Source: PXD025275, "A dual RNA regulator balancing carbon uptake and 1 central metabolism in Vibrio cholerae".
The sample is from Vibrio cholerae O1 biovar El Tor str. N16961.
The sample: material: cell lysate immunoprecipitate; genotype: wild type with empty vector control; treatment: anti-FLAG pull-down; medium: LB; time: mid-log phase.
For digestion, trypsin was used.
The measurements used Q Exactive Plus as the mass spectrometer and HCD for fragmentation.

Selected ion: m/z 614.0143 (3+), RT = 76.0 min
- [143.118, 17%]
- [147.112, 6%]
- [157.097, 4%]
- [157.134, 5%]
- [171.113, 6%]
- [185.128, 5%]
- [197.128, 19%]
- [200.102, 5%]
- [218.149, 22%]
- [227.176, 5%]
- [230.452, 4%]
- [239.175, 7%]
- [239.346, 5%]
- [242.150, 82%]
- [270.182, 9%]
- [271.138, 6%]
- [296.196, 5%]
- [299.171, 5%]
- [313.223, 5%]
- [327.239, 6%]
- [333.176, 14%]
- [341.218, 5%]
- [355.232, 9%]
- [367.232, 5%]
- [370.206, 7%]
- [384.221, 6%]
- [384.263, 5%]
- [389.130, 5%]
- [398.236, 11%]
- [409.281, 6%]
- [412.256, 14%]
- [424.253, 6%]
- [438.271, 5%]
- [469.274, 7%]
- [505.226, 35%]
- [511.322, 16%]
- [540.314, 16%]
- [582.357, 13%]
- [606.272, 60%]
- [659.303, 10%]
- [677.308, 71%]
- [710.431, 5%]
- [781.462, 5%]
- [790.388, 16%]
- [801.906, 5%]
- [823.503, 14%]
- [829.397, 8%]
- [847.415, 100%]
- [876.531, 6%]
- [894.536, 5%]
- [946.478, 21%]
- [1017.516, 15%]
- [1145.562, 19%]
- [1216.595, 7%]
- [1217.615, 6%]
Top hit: GALLGVLAGAAVGLATGDDAK [99%]
Mods: none
Monoisotopic mass: 1839.0102 Da
Mass error: +5.9 ppm
Intensity explained: 81%
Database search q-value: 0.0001
Protein: Lipoprotein, putative (VC_1195, Q9KSR1)
Taxon: Vibrio cholerae
Residues whose order the peaks leave open: G1-L3, G9-A10, G17-D18
Explained peaks: y9 (847.415), b3 (242.150), y7 (677.308), y6 (606.272), y5 (505.226), y2 (218.149), y10 (946.478), y13 (1145.562), internal LG-CO (143.118), b6 (511.322), y8 (790.388), y11 (1017.516), b10 (823.503), y3 (333.176), b5 (412.256), y7-H2O (659.303), internal LGV (270.182), b4 (355.232), y9-H2O (829.397), y14 (1216.595), a4 (327.239), y1 (147.112), internal LG (171.113), internal AGAA (271.138), b11-H2O (876.531), internal GVLA (341.218), internal AGA (200.102), b11 (894.536), internal LL (227.176), internal GAAV (299.171), internal TGDD (389.130), internal AL (185.128), internal AL-CO (157.134), internal GV (157.097)